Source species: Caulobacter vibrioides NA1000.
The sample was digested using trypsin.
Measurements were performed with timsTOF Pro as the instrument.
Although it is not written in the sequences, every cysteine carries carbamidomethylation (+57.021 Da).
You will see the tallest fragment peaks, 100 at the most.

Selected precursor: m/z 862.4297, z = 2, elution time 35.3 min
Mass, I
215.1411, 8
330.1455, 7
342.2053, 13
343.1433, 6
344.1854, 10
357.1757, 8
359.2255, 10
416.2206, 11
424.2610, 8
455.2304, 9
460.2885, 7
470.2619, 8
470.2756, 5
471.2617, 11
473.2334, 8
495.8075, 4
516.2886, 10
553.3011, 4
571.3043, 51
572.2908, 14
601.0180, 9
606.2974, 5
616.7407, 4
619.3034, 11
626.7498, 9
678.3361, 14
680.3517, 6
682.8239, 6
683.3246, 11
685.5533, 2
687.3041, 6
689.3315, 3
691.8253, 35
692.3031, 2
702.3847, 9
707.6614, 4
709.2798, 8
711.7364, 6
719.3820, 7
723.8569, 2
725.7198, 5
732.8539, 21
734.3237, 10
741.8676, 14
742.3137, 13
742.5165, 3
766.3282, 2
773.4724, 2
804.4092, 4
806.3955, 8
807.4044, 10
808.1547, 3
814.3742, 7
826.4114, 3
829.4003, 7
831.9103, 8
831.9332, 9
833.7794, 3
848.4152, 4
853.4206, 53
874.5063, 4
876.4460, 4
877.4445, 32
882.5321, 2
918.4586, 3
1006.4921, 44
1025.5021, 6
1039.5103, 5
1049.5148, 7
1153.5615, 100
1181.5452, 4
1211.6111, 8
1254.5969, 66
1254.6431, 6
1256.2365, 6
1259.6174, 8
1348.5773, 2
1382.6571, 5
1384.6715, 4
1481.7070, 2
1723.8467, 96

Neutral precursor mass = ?
That works out to 1722.845 Da: (m/z − 1.00728) × 2.

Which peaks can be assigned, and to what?
416.2206 y4; 678.3361 y6 +YV; 806.3955 y7 +Q; 877.4445 y8 +A; 1006.4921 y9 +E; 1153.5615 y10 +F; 1254.5969 y11 +T; 1382.6571 y12 +Q; 691.8253 y12++; 1481.7070 y13 +V; 342.2053 b3 +LEV; 470.2619 b4 +Q; 571.3043 b5 +T; 918.4586 b8 +FEA; 682.8239 y12-H2O++; 683.3246 y12-NH3++; 732.8539 y13-NH3++; 553.3011 b5-H2O; 829.4003 b7-H2O; 215.1411 a2; 853.4206 precursor-H2O++; 1723.8467 precursor; 357.1757 internal EVQ

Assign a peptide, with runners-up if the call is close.
LEVQTFEAQYVN(deam)GPK (95%)

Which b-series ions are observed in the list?
b3, b4, b5 and b8.